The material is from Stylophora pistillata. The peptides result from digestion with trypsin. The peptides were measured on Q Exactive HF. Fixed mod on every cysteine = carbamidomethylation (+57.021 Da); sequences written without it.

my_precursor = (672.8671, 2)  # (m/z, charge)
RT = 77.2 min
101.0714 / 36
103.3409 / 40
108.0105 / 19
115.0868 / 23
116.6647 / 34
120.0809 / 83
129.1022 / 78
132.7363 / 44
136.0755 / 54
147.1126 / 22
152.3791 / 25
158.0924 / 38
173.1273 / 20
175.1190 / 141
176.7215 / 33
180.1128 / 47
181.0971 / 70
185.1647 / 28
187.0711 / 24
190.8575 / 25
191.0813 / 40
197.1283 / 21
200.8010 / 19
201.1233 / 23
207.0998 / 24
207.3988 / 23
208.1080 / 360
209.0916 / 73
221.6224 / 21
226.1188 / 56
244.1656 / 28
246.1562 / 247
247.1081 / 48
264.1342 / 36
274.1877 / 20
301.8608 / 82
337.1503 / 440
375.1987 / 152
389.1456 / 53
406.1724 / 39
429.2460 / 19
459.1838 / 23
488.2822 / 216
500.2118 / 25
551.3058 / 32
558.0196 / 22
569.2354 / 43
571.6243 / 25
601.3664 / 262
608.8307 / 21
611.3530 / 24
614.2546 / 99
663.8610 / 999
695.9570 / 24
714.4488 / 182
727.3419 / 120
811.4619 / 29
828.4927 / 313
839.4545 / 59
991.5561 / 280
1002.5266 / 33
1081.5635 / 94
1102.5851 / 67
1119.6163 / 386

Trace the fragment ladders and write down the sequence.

The precursor is at m/z 672.8671, its charge is 2+, and its neutral mass is 1343.720 Da.

Here is the y series, read from the C-terminus and starting from water plus a proton (19.018):
y1 175.1190: +156.1012 = R
y2 246.1562: +71.0372 = A
y3 375.1987: +129.0425 = E
y4 488.2822: +113.0835 = L/I
y5 601.3664: +113.0842 = L/I
y6 714.4488: +113.0824 = L/I
y7 828.4927: +114.0439 = N
y8 991.5561: +163.0634 = Y
y9 1119.6163: +128.0602 = Q
End of the y ladder to MH+: 225.11 = a gap that may be P + Q (this step gives no order)

That gives (225.11 Da)QYNLLLEAR; these steps do not settle the rest. L is written for L/I.

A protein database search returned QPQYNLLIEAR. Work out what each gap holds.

The gap of 225.11 is QP, calculated 225.111.
Its calculated mass is 1343.720 Da, and the precursor gives 1343.720.

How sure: 99%
Peak assignments: y1 at 175.1190, y2 at 246.1562, y3 at 375.1987, y4 at 488.2822, y5 at 601.3664, y6 at 714.4488, y7 at 828.4927, y8 at 991.5561, y9 at 1119.6163, b2 at 226.1188, y1-17 at 158.0924, y7-17 at 811.4619, y9-17 at 1102.5851, y9-18(2+) at 551.3058, b2-18 at 208.1080, b2-17 at 209.0916, b3-17 at 337.1503, b4-17 at 500.2118, b5-17 at 614.2546, b6-17 at 727.3419, b9-18 at 1081.5635, a1 at 101.0714, p-18(2+) at 663.8610, internal QYN at 406.1724, immonium Y at 136.0755